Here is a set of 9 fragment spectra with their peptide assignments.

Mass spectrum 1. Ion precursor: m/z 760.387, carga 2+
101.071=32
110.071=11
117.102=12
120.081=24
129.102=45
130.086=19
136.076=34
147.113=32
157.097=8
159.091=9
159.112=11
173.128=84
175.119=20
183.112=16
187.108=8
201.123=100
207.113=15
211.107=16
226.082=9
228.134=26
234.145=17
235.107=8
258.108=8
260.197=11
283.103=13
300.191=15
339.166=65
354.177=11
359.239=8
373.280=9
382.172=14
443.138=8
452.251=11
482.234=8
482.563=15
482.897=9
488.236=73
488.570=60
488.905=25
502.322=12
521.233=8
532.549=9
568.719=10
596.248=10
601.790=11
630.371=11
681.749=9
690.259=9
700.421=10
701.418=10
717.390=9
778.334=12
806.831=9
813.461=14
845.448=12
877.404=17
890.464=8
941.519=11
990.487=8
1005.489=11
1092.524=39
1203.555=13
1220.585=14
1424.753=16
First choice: SLVQSDEMQELIK - firm
Ion assignments: {"147.113": "y1", "260.197": "y2", "373.280": "y3", "502.322": "y4", "890.464": "y7", "1005.489": "y8", "1092.524": "y9", "1220.585": "y10", "201.123": "b2", "300.191": "b3", "129.102": "y1-H2O", "130.086": "y1-NH3", "1203.555": "y10-NH3", "601.790": "y10-H2O++", "183.112": "b2-H2O", "173.128": "a2", "101.071": "imm(Q)"}

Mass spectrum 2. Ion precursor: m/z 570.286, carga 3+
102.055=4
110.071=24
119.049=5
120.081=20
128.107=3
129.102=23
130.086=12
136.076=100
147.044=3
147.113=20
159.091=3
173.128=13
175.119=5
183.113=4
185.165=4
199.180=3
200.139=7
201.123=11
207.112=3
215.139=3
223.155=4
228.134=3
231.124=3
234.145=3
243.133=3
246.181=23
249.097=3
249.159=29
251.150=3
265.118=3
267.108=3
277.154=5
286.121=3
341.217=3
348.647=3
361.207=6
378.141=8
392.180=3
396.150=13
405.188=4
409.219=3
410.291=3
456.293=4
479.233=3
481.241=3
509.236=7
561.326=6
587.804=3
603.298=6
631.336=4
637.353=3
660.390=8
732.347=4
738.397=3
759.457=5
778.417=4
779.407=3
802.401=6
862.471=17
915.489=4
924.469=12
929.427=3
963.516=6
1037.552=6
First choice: YLEEHIGETYLDVK - firm
Ion assignments: {"147.113": "y1", "246.181": "y2", "361.207": "y3", "637.353": "y5", "738.397": "y6", "924.469": "y8", "1037.552": "y9", "587.804": "y10++", "277.154": "b2", "129.102": "y1-H2O", "130.086": "y1-NH3", "249.159": "a2", "215.139": "LE-CO internal", "223.155": "HI-CO internal", "243.133": "LE internal", "249.097": "EH-H2O internal", "251.150": "HI internal", "265.118": "TY internal", "267.108": "EH internal", "378.141": "EEH-H2O internal", "392.180": "YLD internal", "396.150": "EEH internal", "509.236": "LEEH internal", "102.055": "imm(E)", "110.071": "imm(H)", "136.076": "imm(Y)"}

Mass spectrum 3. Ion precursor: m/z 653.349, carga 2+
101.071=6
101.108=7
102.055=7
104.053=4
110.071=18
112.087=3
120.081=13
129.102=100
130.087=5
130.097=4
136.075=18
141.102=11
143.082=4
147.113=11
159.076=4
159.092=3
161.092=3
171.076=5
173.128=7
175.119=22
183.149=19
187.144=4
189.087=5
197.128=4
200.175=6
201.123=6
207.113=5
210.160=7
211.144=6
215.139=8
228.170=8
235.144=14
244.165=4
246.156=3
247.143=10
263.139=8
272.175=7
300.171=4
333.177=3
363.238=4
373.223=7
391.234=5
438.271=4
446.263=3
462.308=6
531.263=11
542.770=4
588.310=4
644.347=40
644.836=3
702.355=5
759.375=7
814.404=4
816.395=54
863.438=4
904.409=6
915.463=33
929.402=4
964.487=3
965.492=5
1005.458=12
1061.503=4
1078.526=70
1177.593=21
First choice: KVYVGDLGNNAR - firm
Ion assignments: {"175.119": "y1", "246.156": "y2", "531.263": "y5", "644.347": "y6", "759.375": "y7", "816.395": "y8", "915.463": "y9", "1078.526": "y10", "1177.593": "y11", "228.170": "b2", "391.234": "b3", "1061.503": "y10-NH3", "210.160": "b2-H2O", "211.144": "b2-NH3", "373.223": "b3-H2O", "101.108": "a1", "200.175": "a2", "363.238": "a3", "644.836": "p-NH3++", "235.144": "VY-CO internal", "263.139": "VY internal", "112.087": "imm(R-NH3)", "136.075": "imm(Y)"}

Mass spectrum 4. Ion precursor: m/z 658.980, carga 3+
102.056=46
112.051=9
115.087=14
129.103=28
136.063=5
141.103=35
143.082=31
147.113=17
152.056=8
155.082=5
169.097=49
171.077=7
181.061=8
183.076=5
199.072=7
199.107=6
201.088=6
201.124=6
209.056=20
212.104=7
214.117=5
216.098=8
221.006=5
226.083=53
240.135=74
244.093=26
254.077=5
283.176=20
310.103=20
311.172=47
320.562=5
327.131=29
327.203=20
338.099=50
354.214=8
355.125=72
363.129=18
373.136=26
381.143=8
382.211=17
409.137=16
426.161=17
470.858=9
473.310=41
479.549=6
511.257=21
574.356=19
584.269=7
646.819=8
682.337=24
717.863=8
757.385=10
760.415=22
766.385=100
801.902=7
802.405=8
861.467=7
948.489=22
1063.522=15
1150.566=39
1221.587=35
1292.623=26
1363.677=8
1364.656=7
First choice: ENEAPAAAASDSTGETPTKK - firm
Ion assignments: {"147.113": "y1", "473.310": "y4", "574.356": "y5", "760.415": "y7", "861.467": "y8", "948.489": "y9", "1063.522": "y10", "1150.566": "y11", "1221.587": "y12", "1292.623": "y13", "646.819": "y13++", "1363.677": "y14", "682.337": "y14++", "717.863": "y15++", "766.385": "y16++", "801.902": "y17++", "244.093": "b2", "373.136": "b3", "129.103": "y1-H2O", "757.385": "y16-H2O++", "226.083": "b2-H2O", "355.125": "b3-H2O", "426.161": "b4-H2O", "102.056": "a1", "216.098": "a2", "115.087": "AA-CO internal", "141.103": "AP-CO internal", "143.082": "AA internal", "169.097": "AP internal", "183.076": "EA-H2O internal", "199.107": "TP internal", "201.088": "EA internal", "214.117": "AAA internal", "240.135": "APA internal", "311.172": "APAA internal", "327.203": "PTK internal", "382.211": "PAAAA internal", "802.405": "y17++ 13C"}

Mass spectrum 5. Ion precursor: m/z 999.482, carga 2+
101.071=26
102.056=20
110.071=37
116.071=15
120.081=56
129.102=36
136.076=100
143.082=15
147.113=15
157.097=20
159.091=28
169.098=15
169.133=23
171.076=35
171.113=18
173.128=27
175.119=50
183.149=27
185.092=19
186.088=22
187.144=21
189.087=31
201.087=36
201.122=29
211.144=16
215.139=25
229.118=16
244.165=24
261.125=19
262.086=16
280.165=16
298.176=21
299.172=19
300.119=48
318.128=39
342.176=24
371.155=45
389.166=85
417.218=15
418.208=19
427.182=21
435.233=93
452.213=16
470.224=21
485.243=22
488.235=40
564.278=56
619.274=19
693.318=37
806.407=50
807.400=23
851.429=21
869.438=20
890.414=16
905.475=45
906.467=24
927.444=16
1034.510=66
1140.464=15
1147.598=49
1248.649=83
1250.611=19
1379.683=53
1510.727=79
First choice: STEAVMMTLEVLEEPYR - firm
Ion assignments: {"175.119": "y1", "435.233": "y3", "564.278": "y4", "693.318": "y5", "806.407": "y6", "905.475": "y7", "1034.510": "y8", "1147.598": "y9", "1248.649": "y10", "1379.683": "y11", "1510.727": "y12", "189.087": "b2", "318.128": "b3", "389.166": "b4", "488.235": "b5", "619.274": "b6", "418.208": "y3-NH3", "171.076": "b2-H2O", "300.119": "b3-H2O", "371.155": "b4-H2O", "470.224": "b5-H2O", "171.113": "AV internal", "187.144": "TL-CO internal", "201.087": "EA internal", "201.122": "EV-CO internal", "215.139": "TL internal", "229.118": "EV internal", "261.125": "PY internal", "102.056": "imm(E)", "136.076": "imm(Y)"}

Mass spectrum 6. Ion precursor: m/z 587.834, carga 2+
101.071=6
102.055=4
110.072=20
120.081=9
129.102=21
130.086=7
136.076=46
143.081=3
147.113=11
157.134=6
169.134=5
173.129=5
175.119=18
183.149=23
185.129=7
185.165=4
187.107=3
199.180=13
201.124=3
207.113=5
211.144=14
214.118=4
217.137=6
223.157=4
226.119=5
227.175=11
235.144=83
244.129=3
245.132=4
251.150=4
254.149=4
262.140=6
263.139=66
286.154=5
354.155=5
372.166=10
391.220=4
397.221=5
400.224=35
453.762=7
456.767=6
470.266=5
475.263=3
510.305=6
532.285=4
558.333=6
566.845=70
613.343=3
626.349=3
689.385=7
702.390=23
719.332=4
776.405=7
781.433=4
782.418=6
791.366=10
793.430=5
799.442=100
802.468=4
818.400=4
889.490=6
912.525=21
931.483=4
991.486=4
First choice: YVLPLGTQQR - firm
Ion assignments: {"175.119": "y1", "532.285": "y4", "702.390": "y6", "799.442": "y7", "400.224": "y7++", "912.525": "y8", "456.767": "y8++", "263.139": "b2", "286.154": "y2-NH3", "781.433": "y7-H2O", "782.418": "y7-NH3", "391.220": "y7-H2O++", "235.144": "a2", "183.149": "LP-CO internal", "211.144": "LP internal", "101.071": "imm(Q)", "136.076": "imm(Y)"}

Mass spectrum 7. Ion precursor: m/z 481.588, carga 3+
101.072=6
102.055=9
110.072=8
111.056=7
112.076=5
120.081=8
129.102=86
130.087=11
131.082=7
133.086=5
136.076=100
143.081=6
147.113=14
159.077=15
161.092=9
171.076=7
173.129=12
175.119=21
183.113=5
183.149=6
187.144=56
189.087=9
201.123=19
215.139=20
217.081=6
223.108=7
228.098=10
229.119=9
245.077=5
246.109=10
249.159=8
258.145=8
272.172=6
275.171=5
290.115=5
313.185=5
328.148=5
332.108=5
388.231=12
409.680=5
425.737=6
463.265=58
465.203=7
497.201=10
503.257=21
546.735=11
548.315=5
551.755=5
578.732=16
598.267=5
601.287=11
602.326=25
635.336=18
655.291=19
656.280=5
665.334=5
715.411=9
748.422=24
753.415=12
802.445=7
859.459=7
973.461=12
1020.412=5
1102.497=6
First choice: LKVEDDEDRPVK - good
Ion assignments: {"147.113": "y1", "973.461": "y8", "1102.497": "y9", "551.755": "y9++", "601.287": "y10++", "665.334": "y11++", "129.102": "y1-H2O", "130.087": "y1-NH3", "102.055": "imm(E)"}

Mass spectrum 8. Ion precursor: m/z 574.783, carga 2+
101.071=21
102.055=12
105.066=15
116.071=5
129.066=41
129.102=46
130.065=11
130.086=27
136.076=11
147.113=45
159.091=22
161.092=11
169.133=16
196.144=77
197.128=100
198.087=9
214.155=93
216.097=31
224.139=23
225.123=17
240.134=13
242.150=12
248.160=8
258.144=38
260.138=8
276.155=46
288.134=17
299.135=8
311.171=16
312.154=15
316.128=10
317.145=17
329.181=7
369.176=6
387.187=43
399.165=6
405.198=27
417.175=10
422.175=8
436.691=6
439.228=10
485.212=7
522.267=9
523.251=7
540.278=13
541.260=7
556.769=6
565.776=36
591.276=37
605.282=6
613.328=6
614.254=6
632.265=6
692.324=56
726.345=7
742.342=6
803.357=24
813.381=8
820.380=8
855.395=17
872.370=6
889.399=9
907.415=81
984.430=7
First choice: QISQTWEEK - firm
Ion assignments: {"147.113": "y1", "276.155": "y2", "405.198": "y3", "591.276": "y4", "692.324": "y5", "820.380": "y6", "907.415": "y7", "242.150": "b2", "329.181": "b3", "129.102": "y1-H2O", "130.086": "y1-NH3", "258.144": "y2-H2O", "387.187": "y3-H2O", "803.357": "y6-NH3", "889.399": "y7-H2O", "224.139": "b2-H2O", "225.123": "b2-NH3", "311.171": "b3-H2O", "312.154": "b3-NH3", "439.228": "b4-H2O", "540.278": "b5-H2O", "541.260": "b5-NH3", "855.395": "b7-H2O", "101.071": "a1", "214.155": "a2", "565.776": "p-H2O++", "198.087": "SQ-H2O internal", "216.097": "SQ internal", "260.138": "TW-CO internal", "288.134": "TW internal", "299.135": "SQT-H2O internal", "316.128": "WE internal", "317.145": "SQT internal", "399.165": "TWE-H2O internal", "417.175": "TWE internal", "102.055": "imm(E)", "159.091": "imm(W)"}

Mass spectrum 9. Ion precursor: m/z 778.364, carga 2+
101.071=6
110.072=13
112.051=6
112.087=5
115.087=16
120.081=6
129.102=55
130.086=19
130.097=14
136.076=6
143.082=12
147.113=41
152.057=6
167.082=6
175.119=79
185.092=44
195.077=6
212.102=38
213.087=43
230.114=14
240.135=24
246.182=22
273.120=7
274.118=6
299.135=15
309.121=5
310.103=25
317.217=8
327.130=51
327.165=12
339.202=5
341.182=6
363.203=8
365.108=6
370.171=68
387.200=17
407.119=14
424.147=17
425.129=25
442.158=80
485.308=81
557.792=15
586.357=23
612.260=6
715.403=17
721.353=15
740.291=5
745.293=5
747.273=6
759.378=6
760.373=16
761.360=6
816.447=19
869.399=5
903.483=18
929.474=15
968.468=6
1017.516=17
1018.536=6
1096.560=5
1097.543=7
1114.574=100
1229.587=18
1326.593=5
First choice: DPNDPNSTETPAAVK - firm
Ion assignments: {"147.113": "y1", "246.182": "y2", "317.217": "y3", "485.308": "y5", "586.357": "y6", "715.403": "y7", "816.447": "y8", "903.483": "y9", "1017.516": "y10", "1114.574": "y11", "557.792": "y11++", "213.087": "b2", "327.130": "b3", "442.158": "b4", "740.291": "b7", "129.102": "y1-H2O", "130.086": "y1-NH3", "1096.560": "y11-H2O", "1097.543": "y11-NH3", "195.077": "b2-H2O", "309.121": "b3-H2O", "310.103": "b3-NH3", "424.147": "b4-H2O", "425.129": "b4-NH3", "185.092": "a2", "299.135": "a3", "115.087": "AA-CO internal", "143.082": "AA internal", "212.102": "PN internal", "240.135": "PAA internal", "339.202": "PAAV internal", "341.182": "TPAA internal"}

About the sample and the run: In terms of species, the sample is from Drosophila melanogaster. Peptides were generated by digestion with trypsin. Instrument = Q Exactive; fragmentation = HCD.